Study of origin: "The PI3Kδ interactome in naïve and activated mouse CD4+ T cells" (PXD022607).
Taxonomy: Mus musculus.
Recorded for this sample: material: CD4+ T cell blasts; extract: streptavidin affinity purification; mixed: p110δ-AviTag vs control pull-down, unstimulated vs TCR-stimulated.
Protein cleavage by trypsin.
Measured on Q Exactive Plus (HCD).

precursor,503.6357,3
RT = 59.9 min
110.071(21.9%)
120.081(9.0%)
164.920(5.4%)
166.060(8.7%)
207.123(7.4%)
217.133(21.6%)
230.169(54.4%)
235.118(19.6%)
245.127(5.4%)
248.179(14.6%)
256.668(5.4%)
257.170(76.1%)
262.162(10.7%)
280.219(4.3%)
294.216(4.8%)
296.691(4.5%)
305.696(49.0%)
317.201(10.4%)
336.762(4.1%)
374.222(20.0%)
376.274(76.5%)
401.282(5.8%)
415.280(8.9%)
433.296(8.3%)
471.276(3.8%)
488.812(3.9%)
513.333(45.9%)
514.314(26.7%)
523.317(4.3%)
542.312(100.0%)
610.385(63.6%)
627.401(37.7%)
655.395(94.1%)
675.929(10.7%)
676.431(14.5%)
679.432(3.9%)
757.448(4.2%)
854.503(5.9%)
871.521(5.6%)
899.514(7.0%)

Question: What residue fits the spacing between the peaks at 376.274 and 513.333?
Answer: The distance between the peaks is 137.059, which fits the residue mass of histidine (H), 137.059.

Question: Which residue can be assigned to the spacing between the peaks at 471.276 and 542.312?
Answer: Gap of 71.036 observed, consistent with residue mass 71.037 for alanine (A).

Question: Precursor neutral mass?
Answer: Neutral mass: 1507.885 Da; formula: (m/z − 1.00728) × 3.

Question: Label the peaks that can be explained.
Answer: 376.274 is y1+, 513.333 is y2+, 257.170 is y2++, 610.385 is y3+, 305.696 is y3++, 757.448 is y4+, 854.503 is y5+, 317.201 is b1+, 374.222 is b2+, 471.276 is b3+, 542.312 is b4+, 655.395 is b5+, 899.514 is b7+, 514.314 is a4+, 627.401 is a5+, 871.521 is a7+, 207.123 is internal PH-CO, 217.133 is internal PF-CO, 235.118 is internal PH, 245.127 is internal PF, 110.071 is imm. H, 120.081 is imm. F, 230.169 is intact tag

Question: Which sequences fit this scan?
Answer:
* [TMT6plex]-SGPALPFPHK[TMT6plex] | 0.99

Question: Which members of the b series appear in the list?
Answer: b1, b2, b3, b4, b5 and b7.

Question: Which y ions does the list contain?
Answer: y1, y2, y3, y4 and y5.

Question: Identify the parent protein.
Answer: Nuclear factor related to kappa-B-binding protein (Nfrkb, Q6PIJ4), residues 164 to 173.